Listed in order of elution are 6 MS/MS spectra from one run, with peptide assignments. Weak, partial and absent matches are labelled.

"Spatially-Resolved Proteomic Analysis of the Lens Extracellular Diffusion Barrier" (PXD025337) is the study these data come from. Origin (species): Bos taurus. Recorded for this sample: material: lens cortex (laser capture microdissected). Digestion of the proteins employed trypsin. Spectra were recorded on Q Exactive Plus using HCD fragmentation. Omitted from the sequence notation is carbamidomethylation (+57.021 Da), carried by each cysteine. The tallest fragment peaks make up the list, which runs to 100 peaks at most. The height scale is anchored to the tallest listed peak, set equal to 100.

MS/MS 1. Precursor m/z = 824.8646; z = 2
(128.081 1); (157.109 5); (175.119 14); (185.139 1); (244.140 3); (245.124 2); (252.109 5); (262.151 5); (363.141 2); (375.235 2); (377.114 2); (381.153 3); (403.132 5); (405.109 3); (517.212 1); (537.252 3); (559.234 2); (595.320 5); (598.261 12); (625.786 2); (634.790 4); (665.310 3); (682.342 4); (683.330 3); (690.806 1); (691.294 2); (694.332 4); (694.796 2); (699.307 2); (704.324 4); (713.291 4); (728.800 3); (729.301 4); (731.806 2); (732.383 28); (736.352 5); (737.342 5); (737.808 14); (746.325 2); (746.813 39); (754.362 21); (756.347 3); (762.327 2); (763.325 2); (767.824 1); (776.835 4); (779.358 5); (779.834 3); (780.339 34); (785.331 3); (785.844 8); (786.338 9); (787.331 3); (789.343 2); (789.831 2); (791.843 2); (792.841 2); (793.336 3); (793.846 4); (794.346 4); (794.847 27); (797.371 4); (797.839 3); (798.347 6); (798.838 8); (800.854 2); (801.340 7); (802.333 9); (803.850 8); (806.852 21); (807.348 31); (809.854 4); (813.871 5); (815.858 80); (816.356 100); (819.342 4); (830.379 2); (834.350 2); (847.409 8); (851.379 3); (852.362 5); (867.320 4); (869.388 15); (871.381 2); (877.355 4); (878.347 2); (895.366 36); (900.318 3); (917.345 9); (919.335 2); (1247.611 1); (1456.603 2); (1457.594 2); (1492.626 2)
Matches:
- HNERQDDHGYISR + a sodium ion in place of a proton (+21.982 Da) (site open)	90%
Labelled peaks: [(175.119, "y1"), (262.151, "y2"), (375.235, "y3"), (595.320, "y5"), (732.383, "y6"), (869.388, "y7"), (634.790, "y10++"), (699.307, "y11++"), (252.109, "b2"), (381.153, "b3"), (537.252, "b4"), (665.310, "b5"), (780.339, "b6"), (917.345, "b7"), (737.808, "b12++"), (157.109, "y1-H2O"), (244.140, "y2-H2O"), (245.124, "y2-NH3"), (851.379, "y7-H2O"), (852.362, "y7-NH3"), (625.786, "y10-H2O++"), (363.141, "b3-H2O"), (762.327, "b6-H2O"), (900.318, "b7-NH3"), (1456.603, "b12-H2O"), (1457.594, "b12-NH3"), (728.800, "b12-H2O++"), (729.301, "b12-NH3++"), (815.858, "p-H2O++"), (816.356, "p-NH3++")]

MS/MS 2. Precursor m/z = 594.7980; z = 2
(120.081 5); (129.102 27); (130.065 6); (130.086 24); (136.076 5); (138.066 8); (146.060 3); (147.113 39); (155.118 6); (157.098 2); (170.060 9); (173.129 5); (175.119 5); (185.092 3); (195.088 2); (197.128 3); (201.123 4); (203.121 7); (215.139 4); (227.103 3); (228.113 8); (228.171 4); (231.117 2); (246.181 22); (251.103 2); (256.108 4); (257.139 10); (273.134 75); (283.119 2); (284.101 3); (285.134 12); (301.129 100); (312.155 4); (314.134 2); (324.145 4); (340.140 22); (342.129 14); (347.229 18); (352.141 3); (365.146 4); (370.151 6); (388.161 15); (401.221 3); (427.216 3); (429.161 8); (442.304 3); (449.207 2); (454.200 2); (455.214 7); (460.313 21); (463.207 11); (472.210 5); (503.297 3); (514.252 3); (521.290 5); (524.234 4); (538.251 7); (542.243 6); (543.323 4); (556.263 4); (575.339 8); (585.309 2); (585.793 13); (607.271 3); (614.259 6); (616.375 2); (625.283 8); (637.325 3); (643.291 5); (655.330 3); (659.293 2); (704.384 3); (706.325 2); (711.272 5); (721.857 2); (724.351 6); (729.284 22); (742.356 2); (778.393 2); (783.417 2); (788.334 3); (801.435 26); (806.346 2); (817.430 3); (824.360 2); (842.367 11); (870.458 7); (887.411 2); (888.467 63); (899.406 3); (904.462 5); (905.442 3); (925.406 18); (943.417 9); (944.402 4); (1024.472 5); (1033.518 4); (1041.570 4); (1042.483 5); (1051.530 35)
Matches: unidentified

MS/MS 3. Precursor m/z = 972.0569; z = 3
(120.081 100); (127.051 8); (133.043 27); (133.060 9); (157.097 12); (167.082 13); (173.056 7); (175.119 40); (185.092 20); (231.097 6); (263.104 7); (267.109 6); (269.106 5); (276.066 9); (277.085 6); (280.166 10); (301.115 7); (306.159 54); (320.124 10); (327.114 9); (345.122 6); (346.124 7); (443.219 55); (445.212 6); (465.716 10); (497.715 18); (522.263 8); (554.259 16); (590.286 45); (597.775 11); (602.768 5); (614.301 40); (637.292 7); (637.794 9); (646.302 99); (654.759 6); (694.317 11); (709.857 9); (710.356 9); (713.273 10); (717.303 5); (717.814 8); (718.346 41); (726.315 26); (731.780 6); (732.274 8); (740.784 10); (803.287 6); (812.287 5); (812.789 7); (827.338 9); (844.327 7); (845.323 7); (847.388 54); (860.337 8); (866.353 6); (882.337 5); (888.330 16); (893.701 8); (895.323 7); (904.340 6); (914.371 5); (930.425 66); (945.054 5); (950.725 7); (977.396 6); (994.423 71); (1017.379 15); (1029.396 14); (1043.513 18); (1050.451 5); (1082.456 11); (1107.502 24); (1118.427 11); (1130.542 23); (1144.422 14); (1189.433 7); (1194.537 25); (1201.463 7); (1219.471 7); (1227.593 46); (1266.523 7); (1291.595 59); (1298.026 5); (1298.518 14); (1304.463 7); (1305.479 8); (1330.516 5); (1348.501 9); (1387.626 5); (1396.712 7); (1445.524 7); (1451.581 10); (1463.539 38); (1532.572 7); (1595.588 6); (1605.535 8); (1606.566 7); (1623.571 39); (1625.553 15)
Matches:
- GDFN(deam)GQMHETTEDCPSIM(ox)EQFHMR	90%
Modified residues: deamidation on N4 and oxidation on M18
Order not shown by the fragments: G1-D2, N4-M7
Labelled peaks: [(175.119, "y1"), (306.159, "y2"), (443.219, "y3"), (590.286, "y4"), (718.346, "y5"), (847.388, "y6"), (994.423, "y7"), (497.715, "y7++"), (1107.502, "y8"), (554.259, "y8++"), (1194.537, "y9"), (597.775, "y9++"), (1291.595, "y10"), (646.302, "y10++"), (726.315, "y11++"), (1082.456, "y17++"), (1298.026, "y21++"), (173.056, "b2"), (320.124, "b3"), (888.330, "b8"), (1017.379, "b9"), (1118.427, "b10"), (1219.471, "b11"), (1348.501, "b12"), (1463.539, "b13"), (732.274, "b13++"), (1623.571, "b14"), (812.287, "b14++"), (904.340, "b16++"), (930.425, "y7-CH4SO"), (977.396, "y7-NH3"), (465.716, "y7-CH4SO++"), (1043.513, "y8-CH4SO"), (522.263, "y8-CH4SO++"), (1130.542, "y9-CH4SO"), (1227.593, "y10-CH4SO"), (614.301, "y10-CH4SO++"), (637.292, "y10-H2O++"), (1387.626, "y11-CH4SO"), (694.317, "y11-CH4SO++"), (1050.451, "y17-CH4SO++"), (1201.463, "b11-H2O"), (1445.524, "b13-H2O"), (803.287, "b14-H2O++"), (895.323, "b16-H2O++"), (860.337, "a8"), (950.725, "p-CH4SO+++"), (157.097, "PS-CO internal"), (167.082, "PS-H2O internal"), (185.092, "PS internal"), (231.097, "ET internal"), (263.104, "DF internal"), (267.109, "HE internal"), (269.106, "MH internal"), (276.066, "DC internal"), (277.085, "M(ox)E internal"), (301.115, "N(deam)GQ internal"), (327.114, "CPS-H2O internal"), (345.122, "CPS internal"), (346.124, "TED internal"), (445.212, "PSIM(ox) internal"), (120.081, "immonium F"), (133.043, "immonium C(cam)"), (637.794, "y10-H2O++ iso1"), (812.789, "b14++ iso1"), (1298.518, "y21++ iso1")]

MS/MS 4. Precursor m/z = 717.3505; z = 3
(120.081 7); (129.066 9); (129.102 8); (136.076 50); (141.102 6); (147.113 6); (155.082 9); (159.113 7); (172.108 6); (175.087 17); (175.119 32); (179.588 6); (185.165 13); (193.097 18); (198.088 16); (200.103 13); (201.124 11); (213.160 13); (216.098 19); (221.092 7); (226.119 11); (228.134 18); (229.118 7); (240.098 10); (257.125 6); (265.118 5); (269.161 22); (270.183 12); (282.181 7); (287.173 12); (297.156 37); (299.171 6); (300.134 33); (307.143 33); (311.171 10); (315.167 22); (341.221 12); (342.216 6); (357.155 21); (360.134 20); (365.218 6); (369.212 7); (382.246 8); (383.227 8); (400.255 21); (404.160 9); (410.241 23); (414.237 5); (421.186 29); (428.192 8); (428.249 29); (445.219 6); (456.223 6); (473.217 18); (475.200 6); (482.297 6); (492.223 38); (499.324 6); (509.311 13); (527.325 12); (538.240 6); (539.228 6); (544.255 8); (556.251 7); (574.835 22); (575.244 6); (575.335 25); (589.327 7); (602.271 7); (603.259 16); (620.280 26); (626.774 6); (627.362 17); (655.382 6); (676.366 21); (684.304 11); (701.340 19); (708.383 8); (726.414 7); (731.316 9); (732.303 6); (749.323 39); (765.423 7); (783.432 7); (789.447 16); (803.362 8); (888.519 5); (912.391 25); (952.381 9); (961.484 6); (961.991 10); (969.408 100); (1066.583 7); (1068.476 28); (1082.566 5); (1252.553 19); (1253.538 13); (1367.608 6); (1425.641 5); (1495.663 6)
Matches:
- AGSVLVQAGPW(ox)VGYEQANCK	55%
- AGSVLVQAGP(ox)WVGYEQANCK	20%
- anything else	25%
Labelled peaks (first sequence): [(147.113, "y1"), (307.143, "y2"), (421.186, "y3"), (492.223, "y4"), (620.280, "y5"), (749.323, "y6"), (912.391, "y7"), (969.408, "y8"), (1068.476, "y9"), (1367.608, "y11"), (684.304, "y11++"), (1495.663, "y13"), (129.066, "b2"), (216.098, "b3"), (315.167, "b4"), (428.249, "b5"), (527.325, "b6"), (655.382, "b7"), (726.414, "b8"), (783.432, "b9"), (1082.566, "b11"), (129.102, "y1-H2O"), (404.160, "y3-NH3"), (475.200, "y4-NH3"), (603.259, "y5-NH3"), (731.316, "y6-H2O"), (732.303, "y6-NH3"), (952.381, "y8-NH3"), (1252.553, "y10-H2O"), (1253.538, "y10-NH3"), (626.774, "y10-H2O++"), (803.362, "y14-H2O++"), (198.088, "b3-H2O"), (297.156, "b4-H2O"), (410.241, "b5-H2O"), (509.311, "b6-H2O"), (765.423, "b9-H2O"), (287.173, "a4"), (400.255, "a5"), (499.324, "a6"), (155.082, "GP internal"), (172.108, "QA-CO internal"), (185.165, "VL-CO internal"), (193.097, "GY-CO internal"), (200.103, "QA internal"), (213.160, "VL internal"), (221.092, "GY internal"), (226.119, "AGP internal"), (228.134, "VQ internal"), (257.125, "QAG internal"), (299.171, "VQA internal"), (300.134, "PW(ox) internal"), (357.155, "GPW(ox) internal"), (428.192, "AGPW(ox) internal"), (456.223, "GPW(ox)V internal"), (136.076, "immonium Y")]

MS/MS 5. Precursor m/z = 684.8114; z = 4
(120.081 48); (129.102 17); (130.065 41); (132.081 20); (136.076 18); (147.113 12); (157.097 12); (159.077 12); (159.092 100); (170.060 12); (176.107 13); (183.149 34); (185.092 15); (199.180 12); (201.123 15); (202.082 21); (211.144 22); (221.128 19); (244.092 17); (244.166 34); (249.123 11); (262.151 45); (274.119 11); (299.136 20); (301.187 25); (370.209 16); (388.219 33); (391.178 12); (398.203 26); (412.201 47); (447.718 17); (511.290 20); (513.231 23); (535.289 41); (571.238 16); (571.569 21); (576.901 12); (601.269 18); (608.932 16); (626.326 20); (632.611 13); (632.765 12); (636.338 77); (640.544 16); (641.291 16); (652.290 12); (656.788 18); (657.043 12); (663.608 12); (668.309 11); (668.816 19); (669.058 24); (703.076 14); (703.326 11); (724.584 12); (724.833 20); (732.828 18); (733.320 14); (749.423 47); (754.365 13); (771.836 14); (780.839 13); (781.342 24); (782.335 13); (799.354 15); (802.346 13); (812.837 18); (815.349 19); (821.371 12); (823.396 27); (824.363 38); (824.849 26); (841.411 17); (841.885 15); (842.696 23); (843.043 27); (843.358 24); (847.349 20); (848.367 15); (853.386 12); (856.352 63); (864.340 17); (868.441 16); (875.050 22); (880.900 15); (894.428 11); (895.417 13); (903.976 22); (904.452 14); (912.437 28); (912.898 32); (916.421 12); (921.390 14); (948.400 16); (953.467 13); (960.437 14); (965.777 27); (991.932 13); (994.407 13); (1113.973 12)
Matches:
- LPSNVDQSALSCSLSADGM(ox)LTFSGPK with a calcium ion in place of two protons (+37.947 Da); the site is not settled	90%
Labelled peaks: [(147.113, "y1"), (244.166, "y2"), (301.187, "y3"), (388.219, "y4"), (535.289, "y5"), (636.338, "y6"), (749.423, "y7"), (953.467, "y9"), (632.765, "y12++"), (732.828, "y14++"), (812.837, "y15++"), (856.352, "y16++"), (912.898, "y17++"), (991.932, "y19++"), (211.144, "b2"), (511.290, "b5"), (754.365, "b7"), (841.411, "b8"), (912.437, "b9"), (129.102, "y1-H2O"), (370.209, "y4-H2O"), (780.839, "y15-CH4SO++"), (847.349, "y16-H2O++"), (880.900, "y17-CH4SO++"), (823.396, "b8-H2O"), (894.428, "b9-H2O"), (895.417, "b9-NH3"), (183.149, "a2"), (299.136, "PSN internal"), (398.203, "PSNV internal"), (513.231, "PSNVD internal"), (641.291, "PSNVDQ internal"), (120.081, "immonium F")]

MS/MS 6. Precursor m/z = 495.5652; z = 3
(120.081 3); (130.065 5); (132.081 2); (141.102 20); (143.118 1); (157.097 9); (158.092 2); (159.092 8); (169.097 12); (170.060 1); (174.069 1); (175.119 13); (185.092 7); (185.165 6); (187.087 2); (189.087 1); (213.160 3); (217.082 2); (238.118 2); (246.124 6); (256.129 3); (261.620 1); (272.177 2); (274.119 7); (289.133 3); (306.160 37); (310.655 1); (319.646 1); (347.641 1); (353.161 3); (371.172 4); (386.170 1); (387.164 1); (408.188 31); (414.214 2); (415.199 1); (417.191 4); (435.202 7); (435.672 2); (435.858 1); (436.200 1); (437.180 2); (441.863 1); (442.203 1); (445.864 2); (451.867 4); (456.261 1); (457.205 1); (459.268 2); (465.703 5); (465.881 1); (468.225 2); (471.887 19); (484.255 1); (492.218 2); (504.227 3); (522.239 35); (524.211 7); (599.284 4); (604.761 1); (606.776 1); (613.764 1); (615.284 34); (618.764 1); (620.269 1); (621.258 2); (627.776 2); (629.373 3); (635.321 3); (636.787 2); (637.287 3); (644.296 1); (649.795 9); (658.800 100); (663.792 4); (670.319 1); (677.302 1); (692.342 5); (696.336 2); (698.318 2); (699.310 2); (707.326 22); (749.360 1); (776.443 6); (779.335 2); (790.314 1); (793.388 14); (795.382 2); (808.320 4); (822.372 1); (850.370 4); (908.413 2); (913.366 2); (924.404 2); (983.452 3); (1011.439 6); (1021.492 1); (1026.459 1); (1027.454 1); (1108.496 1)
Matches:
- APSWIDTGLSEMR and a sodium ion in place of a proton (+21.982 Da), position not fixed by the fragments	90%
Labelled peaks: [(175.119, "y1"), (306.160, "y2"), (435.202, "y3"), (522.239, "y4"), (261.620, "y4++"), (635.321, "y5"), (692.342, "y6"), (793.388, "y7"), (465.703, "y8++"), (615.284, "y10++"), (658.800, "y11++"), (707.326, "y12++"), (471.887, "y12+++"), (169.097, "b2"), (256.129, "b3"), (850.370, "b8"), (158.092, "y1-NH3"), (289.133, "y2-NH3"), (417.191, "y3-H2O"), (504.227, "y4-H2O"), (913.366, "y8-NH3"), (1026.459, "y9-NH3"), (606.776, "y10-NH3++"), (649.795, "y11-H2O++"), (698.318, "y12-H2O++"), (238.118, "b3-H2O"), (141.102, "a2"), (822.372, "a8"), (157.097, "PS-CO internal"), (185.092, "PS internal"), (189.087, "SE-CO internal"), (217.082, "SE internal"), (246.124, "SW-CO internal"), (274.119, "SW internal"), (353.161, "PSW-H2O internal"), (371.172, "PSW internal"), (437.180, "WID(na) internal"), (484.255, "PSWI internal"), (524.211, "SWID(na) internal"), (159.092, "immonium W"), (1027.454, "y9-NH3 iso1")]